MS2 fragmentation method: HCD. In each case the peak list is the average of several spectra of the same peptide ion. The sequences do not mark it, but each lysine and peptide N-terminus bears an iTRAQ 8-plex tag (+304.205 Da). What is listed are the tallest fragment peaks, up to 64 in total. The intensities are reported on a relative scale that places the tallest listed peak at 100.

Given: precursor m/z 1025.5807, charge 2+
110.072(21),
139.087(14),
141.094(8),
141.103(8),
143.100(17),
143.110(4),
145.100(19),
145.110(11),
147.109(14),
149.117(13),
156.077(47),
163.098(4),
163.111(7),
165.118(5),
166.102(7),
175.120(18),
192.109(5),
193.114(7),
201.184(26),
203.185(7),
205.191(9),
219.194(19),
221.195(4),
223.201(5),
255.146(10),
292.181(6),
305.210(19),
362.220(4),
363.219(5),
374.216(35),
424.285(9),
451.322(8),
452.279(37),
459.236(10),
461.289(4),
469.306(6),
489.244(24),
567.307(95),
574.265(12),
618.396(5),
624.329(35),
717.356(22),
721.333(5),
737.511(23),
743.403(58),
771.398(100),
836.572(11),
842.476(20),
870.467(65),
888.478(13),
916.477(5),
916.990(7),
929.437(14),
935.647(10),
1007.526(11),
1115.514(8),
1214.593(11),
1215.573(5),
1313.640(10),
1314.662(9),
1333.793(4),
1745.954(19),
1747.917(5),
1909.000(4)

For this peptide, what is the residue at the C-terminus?
Arginine [R].

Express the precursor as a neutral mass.
2049.147 Da, the result of (m/z minus 1.00728) times 2.

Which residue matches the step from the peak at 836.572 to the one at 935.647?
Delta = 99.075; match: valine (V) (residue mass 99.068).

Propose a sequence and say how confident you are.
KVVWPDLDDAQR, 99%

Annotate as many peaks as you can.
175.120 y1, 374.216 y3, 489.244 y4, 717.356 y6, 929.437 y8, 1115.514 y9, 1214.593 y10, 1313.640 y11, 737.511 b1, 836.572 b2, 935.647 b3, 1333.793 b6, 305.210 whole tag, 1314.662 y11+i